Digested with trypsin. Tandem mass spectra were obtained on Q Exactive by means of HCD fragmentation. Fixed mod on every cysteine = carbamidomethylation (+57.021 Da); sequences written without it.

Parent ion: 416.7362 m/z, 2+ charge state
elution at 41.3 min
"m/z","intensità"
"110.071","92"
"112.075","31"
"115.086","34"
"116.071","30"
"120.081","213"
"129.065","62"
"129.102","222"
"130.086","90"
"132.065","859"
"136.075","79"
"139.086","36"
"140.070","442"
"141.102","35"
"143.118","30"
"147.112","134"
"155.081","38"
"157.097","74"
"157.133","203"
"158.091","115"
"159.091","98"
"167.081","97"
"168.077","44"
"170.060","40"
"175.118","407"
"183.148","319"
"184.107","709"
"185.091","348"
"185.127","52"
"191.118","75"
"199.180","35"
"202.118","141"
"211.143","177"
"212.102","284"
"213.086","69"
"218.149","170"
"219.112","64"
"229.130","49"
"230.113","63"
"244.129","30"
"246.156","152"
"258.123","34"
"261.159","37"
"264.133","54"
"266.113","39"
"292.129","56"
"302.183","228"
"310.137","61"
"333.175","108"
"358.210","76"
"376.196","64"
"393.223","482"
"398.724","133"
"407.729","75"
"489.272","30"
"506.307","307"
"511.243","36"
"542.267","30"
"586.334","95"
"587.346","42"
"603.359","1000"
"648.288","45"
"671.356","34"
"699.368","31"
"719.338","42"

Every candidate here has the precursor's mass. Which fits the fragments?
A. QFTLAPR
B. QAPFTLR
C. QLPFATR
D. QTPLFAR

Candidate D. The counts of b and y ions that match are 1 for A, 1 for B, 1 for C and 7 for D.

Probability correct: 0.99
Annotation:
  120.081 F immonium
  158.091 y1-NH3
  175.118 y1
  183.148 int(PL-CO)
  191.118 int(FA-CO)
  202.118 a2
  211.143 int(PL)
  212.102 b2-H2O
  213.086 b2-NH3
  219.112 int(FA)
  229.130 y2-NH3
  230.113 b2
  246.156 y2
  261.159 int(LF)
  302.183 y5++
  310.137 b3-NH3
  358.210 int(PLF)
  376.196 y3-NH3
  393.223 y3
  407.729 p-H2O++
  506.307 y4
  586.334 y5-NH3
  603.359 y5